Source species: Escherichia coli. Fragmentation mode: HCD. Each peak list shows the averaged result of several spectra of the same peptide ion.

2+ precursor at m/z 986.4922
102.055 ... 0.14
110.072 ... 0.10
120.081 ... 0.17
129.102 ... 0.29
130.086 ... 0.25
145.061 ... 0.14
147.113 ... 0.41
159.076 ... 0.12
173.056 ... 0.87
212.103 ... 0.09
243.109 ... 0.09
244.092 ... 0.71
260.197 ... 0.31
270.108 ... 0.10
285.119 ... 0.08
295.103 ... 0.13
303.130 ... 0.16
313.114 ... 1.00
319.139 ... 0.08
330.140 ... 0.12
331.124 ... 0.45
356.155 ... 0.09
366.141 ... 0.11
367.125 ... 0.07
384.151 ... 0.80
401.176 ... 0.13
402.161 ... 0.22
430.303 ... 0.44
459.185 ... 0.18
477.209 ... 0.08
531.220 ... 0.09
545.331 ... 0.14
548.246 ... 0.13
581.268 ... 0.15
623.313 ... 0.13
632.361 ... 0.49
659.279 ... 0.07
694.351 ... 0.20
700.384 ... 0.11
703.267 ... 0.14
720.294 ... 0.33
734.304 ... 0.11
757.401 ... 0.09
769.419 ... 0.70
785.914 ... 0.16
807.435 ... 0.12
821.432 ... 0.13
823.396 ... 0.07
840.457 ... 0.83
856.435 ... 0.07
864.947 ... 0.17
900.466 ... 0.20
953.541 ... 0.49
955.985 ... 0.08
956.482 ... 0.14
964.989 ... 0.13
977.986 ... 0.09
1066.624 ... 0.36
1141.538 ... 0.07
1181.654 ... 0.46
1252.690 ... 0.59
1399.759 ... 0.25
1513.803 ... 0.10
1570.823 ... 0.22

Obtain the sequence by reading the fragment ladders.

From precursor m/z 986.4922 and charge 2+, the neutral mass comes to 1970.970 Da.

y ions: C-terminus first, starting mass water plus a proton (19.018):
y1 147.113: +128.095 = K
y2 260.197: +113.084 = L/I
y4 430.303: +170.106 = possibly A + V, or G + L/I (order not shown)
y5 545.331: +115.028 = D
y6 632.361: +87.030 = S
y7 769.419: +137.058 = H
y8 840.457: +71.038 = A
y9 953.541: +113.084 = L/I
y10 1066.624: +113.083 = L/I
y11 1181.654: +115.030 = D
y12 1252.690: +71.036 = A
y13 1399.759: +147.069 = F
y14 1513.803: +114.044 = N
y15 1570.823: +57.020 = G
Intact peptide (MH+) less the final y ion: 401.15 = unidentified residues

b series read N-terminus first; origin at a proton (1.007):
b 173.056: +172.049 = possibly D + G (order not shown)
b 244.092: +71.036 = A
b 331.124: +87.032 = S
b 402.161: +71.037 = A
b 459.185: +57.024 = G
b 720.294: +261.109 = possibly F + N (order not shown)

These singly charged ions give only part of the sequence: (172.049 Da)ASAGNFADLLAHSD(170.106 Da)LK. Leu and Ile weigh the same, so both are written L.

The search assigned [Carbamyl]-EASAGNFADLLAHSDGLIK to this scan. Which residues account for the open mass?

The gap of 172.049 is [Carbamyl]-E, calculated 172.048.
The gap of 170.106 is GL, calculated 170.106.
The peptide's calculated mass is 1970.970 Da.

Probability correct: 0.99
Assignments: 102.055 = imm(E); 110.072 = imm(H); 120.081 = imm(F); 129.102 = y1-H2O; 130.086 = y1-NH3; 145.061 = a1; 147.113 = y1; 159.076 = int AS; 173.056 = b1; 243.109 = int AGN; 244.092 = b2; 260.197 = y2; 303.130 = a3; 313.114 = b3-H2O; 319.139 = int GNF; 330.140 = int SAGN; 331.124 = b3; 384.151 = b4-H2O; 402.161 = b4; 430.303 = y4; 459.185 = b5; 545.331 = y5; 632.361 = y6; 700.384 = y13²⁺; 703.267 = b7-NH3; 720.294 = b7; 757.401 = y14²⁺; 769.419 = y7; 785.914 = y15²⁺; 821.432 = y16²⁺; 840.457 = y8; 856.435 = y17-NH3²⁺; 864.947 = y17²⁺; 900.466 = y18²⁺; 953.541 = y9; 977.986 = prec-NH3²⁺; 1066.624 = y10; 1181.654 = y11; 1252.690 = y12; 1399.759 = y13; 1513.803 = y14; 1570.823 = y15